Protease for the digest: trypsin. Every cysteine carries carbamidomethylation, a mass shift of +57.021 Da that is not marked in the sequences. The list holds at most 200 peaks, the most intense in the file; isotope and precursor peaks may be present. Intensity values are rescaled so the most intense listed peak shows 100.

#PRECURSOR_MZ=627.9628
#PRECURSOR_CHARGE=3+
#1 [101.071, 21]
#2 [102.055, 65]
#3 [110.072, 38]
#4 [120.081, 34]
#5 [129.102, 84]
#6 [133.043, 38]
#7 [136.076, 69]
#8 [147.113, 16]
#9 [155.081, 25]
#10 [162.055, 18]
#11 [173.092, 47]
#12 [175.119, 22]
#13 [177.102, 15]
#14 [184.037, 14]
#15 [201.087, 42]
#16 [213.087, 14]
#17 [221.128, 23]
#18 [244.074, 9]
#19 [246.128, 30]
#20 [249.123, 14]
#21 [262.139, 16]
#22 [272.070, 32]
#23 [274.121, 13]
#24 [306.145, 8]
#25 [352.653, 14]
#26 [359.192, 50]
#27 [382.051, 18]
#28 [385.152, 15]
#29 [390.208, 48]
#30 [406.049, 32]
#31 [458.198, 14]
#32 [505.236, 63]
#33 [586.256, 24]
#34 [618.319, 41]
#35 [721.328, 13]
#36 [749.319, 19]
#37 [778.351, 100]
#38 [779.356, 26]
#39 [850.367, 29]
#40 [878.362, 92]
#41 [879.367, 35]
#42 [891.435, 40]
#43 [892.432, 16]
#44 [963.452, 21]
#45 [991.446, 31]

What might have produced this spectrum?
ADRDQYELLCLDNTR
How sure: confident

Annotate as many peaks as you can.
101.071 is Imm-Q | 102.055 is Imm-E | 133.043 is Imm-C(cam) | 136.076 is Imm-Y | 175.119 is y1 | 246.128 is int LC-28 | 274.121 is int LC | 390.208 is y3 | 458.198 is b4 | 505.236 is y4 | 586.256 is b5 | 618.319 is y5 | 721.328 is a6 | 749.319 is b6 | 778.351 is y6 | 779.356 is y6+i | 850.367 is a7 | 878.362 is b7 | 879.367 is b7+i | 891.435 is y7 | 892.432 is y7+i | 963.452 is a8 | 991.446 is b8

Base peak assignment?
What appears at m/z 778.351 is y6, namely the last 6 residues (CLDNTR), charge 1+.

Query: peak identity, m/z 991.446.
Identity of m/z 991.446: b8 - the first 8 residues (ADRDQYEL), charge 1+.

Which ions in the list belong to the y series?
y1, y3, y4, y5, y6 and y7.

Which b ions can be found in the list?
b4, b5, b6, b7 and b8.